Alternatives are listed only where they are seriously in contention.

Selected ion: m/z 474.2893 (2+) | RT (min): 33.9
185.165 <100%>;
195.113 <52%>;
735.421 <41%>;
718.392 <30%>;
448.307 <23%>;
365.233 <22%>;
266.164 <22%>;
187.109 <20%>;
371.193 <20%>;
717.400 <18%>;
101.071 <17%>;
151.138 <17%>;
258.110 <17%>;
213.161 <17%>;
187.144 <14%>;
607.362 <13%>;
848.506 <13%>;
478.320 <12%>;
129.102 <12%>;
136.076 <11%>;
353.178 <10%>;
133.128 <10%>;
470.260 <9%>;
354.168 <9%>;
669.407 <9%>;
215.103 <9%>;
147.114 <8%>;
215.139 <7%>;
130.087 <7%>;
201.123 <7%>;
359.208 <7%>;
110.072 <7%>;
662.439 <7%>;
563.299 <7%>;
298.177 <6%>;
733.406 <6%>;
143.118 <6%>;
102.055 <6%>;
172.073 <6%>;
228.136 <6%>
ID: VIQEIVDK(+4.03) [secure, 99%]
Mods: a SILAC label on K8; Share of listed intensity explained: 63%; Measured neutral mass: 946.564 Da
Assignments: 151.138 y1+, 266.164 y2+, 365.233 y3+, 478.320 y4+, 607.362 y5+, 735.421 y6+, 848.506 y7+, 213.161 b2+, 470.260 b4+, 133.128 y1-H2O+, 718.392 y6-NH3+, 359.208 y6-H2O++, 185.165 a2+, 187.109 VD-CO internal, 215.103 VD internal, 258.110 QE internal, 371.193 IQE internal, 101.071 immonium Q, 102.055 immonium E

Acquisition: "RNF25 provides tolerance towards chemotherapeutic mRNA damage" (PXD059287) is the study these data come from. Species: Homo sapiens. Recorded for this sample: strain: HAP1; material: cells; dose: 5 µM; time: 4 hours; extract: diGly (ubiquitin remnant) peptide enrichment. Protein digestion was performed with trypsin. The fragmentation method was HCD, and the measurements were made on Q Exactive Plus.